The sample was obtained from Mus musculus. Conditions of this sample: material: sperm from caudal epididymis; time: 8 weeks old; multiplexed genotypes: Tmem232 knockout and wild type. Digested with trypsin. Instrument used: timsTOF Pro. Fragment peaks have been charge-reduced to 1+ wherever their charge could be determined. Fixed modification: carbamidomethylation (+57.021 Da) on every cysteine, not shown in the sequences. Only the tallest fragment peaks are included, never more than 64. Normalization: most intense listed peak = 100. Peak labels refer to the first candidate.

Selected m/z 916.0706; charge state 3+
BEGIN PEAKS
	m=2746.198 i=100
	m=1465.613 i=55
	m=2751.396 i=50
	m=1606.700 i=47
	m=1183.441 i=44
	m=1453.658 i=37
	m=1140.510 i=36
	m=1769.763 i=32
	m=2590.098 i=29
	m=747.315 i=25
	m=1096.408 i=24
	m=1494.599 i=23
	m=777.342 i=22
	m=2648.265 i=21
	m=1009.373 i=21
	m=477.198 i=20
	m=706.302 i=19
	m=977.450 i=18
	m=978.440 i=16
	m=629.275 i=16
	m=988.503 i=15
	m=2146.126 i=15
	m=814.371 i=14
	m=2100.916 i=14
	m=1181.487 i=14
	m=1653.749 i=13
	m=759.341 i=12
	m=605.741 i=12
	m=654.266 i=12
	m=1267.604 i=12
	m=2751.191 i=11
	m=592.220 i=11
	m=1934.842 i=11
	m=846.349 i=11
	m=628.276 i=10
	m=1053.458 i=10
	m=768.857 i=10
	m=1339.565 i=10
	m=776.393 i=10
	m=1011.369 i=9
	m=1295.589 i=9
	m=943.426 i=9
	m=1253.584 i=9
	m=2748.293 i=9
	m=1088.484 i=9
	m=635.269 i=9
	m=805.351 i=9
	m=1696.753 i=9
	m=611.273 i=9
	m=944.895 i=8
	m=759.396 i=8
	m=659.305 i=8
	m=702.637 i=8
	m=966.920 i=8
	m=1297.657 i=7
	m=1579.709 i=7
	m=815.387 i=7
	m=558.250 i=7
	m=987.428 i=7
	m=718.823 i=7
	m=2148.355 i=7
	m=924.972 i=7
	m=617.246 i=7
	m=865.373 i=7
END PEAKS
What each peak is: 605.741: b9++, 611.273: b5+, 628.276: y5+, 654.266: b10++, 747.315: b11++, 768.857: y12++, 814.371: y7+, 966.920: b14++, 977.450: y8+, 978.440: y15-NH3++, 1088.484: b17++, 1140.510: y9+, 1253.584: y10+, 1606.700: b12+, 1696.753: y13+, 1769.763: b13+, 2100.916: b16-H2O+, 2746.198: parent+
Proposed sequence: KNACHYFECPWLYYSVGTCYK
Match confidence: 0.99
Calculated mass: 2745.1814 Da | Precursor mass error: +3.1 ppm | Cleavages seen: 10 of 20 | Protein match: Beta-defensin 38 (Defb38, Q7TNV7) | Position in protein: 33-53 | Species: Mus musculus | Measured neutral mass: 2745.190 Da